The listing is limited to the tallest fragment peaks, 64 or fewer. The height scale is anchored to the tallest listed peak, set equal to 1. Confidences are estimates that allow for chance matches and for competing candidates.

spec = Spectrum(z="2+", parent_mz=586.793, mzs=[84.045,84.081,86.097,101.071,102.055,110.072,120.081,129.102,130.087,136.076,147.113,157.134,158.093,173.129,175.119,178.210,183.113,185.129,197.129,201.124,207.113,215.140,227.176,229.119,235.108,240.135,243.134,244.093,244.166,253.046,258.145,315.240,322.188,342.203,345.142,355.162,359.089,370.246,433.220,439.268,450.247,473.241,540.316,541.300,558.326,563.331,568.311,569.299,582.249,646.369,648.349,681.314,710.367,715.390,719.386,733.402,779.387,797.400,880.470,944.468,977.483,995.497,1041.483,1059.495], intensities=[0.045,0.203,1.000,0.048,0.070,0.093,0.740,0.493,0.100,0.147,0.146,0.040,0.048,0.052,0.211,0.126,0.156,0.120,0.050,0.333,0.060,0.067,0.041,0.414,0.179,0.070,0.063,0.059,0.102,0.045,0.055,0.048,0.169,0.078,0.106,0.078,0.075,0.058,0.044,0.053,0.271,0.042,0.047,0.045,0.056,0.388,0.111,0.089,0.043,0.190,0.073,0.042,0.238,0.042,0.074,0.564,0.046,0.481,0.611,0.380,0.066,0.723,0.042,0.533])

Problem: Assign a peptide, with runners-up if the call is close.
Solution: IDFSM[Oxidation]IQFR
Conf.: high, 99%

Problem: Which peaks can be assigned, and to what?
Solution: imm. Q-NH3 at 84.045, imm. L/I at 86.097, imm. Q at 101.071, imm. F at 120.081, y1-NH3 at 158.093, y1 at 175.119, a2 at 201.124, int FS-CO at 207.113, b2 at 229.119, int FS at 235.108, y2 at 322.188, y3-NH3 at 433.220, y3 at 450.247, y4 at 563.331, y5-CH4SO at 646.369, y5 at 710.367, y6-CH4SO at 733.402, y6-H2O at 779.387, y6 at 797.400, y7-CH4SO at 880.470, y7 at 944.468, y8-CH4SO at 995.497, y8-H2O at 1041.483, y8 at 1059.495

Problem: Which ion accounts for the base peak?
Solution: The ion observed at m/z 86.097 is imm. L/I. It represents the immonium ion of leucine or isoleucine.

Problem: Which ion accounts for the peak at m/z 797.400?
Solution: m/z 797.400 corresponds to y6, i.e. the last 6 residues (SMIQFR), charge 1+.